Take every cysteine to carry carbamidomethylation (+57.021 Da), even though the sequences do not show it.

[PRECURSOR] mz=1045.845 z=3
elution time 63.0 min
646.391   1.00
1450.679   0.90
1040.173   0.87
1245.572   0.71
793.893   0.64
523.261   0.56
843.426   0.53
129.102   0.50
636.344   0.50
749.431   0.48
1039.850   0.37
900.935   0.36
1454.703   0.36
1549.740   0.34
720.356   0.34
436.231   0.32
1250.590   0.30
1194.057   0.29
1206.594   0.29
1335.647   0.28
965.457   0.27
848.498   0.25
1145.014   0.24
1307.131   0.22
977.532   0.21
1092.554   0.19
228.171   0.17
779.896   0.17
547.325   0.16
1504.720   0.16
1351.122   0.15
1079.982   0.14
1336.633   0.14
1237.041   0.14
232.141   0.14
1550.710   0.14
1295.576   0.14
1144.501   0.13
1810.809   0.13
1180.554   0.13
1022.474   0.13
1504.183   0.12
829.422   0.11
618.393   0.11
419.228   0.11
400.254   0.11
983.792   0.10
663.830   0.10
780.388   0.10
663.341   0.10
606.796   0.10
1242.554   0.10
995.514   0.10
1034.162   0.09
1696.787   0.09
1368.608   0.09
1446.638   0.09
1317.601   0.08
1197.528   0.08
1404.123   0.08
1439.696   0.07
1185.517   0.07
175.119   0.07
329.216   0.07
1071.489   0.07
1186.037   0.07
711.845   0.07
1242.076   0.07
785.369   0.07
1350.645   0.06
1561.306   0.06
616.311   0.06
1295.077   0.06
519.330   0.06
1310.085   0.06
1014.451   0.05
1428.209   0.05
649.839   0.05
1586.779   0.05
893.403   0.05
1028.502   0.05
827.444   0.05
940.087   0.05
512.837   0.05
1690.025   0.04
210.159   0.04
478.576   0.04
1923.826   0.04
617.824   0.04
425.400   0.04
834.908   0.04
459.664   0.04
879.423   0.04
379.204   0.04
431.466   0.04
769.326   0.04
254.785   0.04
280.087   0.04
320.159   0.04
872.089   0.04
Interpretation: KVTAFVPHDGCLNFVDENDEVLLSGFGR
P(correct): 99%
Other possibilities: none
Molecular formula: C139H211N37O44S | Calculated monoisotopic mass: 3134.5131 Da | Bonds covered: 23 of 27 | Source protein: Small ribosomal subunit protein uS12A (rps23, P0CT75) | Location: 80-107 | Order not fixed by the main ion series: K1-V2, P7-D9, G10-C11
Peak annotations: y1 (175.119), b2-H2O (210.159), b2 (228.171), y2 (232.141), int(TAF) (320.159), b3 (329.216), y3 (379.204), b4 (400.254), int(VTAF) (419.228), y4 (436.231), a5 (519.330), y5 (523.261), b5 (547.325), b11^2+ (606.796), a6 (618.393), y6 (636.344), b6 (646.391), b12^2+ (663.341), b13-NH3^2+ (711.845), b13^2+ (720.356), y7 (749.431), b14-NH3^2+ (785.369), b14^2+ (793.893), b15-NH3^2+ (834.908), b15^2+ (843.426), y8 (848.498), b16^2+ (900.935), b17^2+ (965.457), y9 (977.532), b9 (995.514), b18^2+ (1022.474), parent-H2O^3+ (1039.850), parent-NH3^3+ (1040.173), b19-NH3^2+ (1071.489), b19^2+ (1079.982), y10 (1092.554), b20^2+ (1144.501), b21-NH3^2+ (1185.517), b21^2+ (1194.057), y11 (1206.594), y22-NH3^2+ (1237.041), b22-NH3^2+ (1242.076), y22^2+ (1245.572), b22^2+ (1250.590), b23^2+ (1307.131), y12 (1335.647), b24^2+ (1350.645), b13 (1439.696), y13 (1450.679), y26^2+ (1454.703), y14 (1549.740), b14 (1586.779), y15 (1696.787)

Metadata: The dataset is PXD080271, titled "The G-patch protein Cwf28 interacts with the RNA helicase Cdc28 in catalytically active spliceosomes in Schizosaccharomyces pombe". The material is from Schizosaccharomyces pombe. Conditions of this sample: strain: h- cwf28-TAP::KanMX4; genotype: Cwf28 C-terminally TAP-tagged; material: tandem affinity purification eluate from cells; treatment: bait: Cwf28-TAP; medium: YE + 5S, 32 °C; extract: tandem affinity purification, tryptic digest. The sample was digested using trypsin. The instrument in this experiment was LTQ Orbitrap Elite; ions were fragmented by HCD.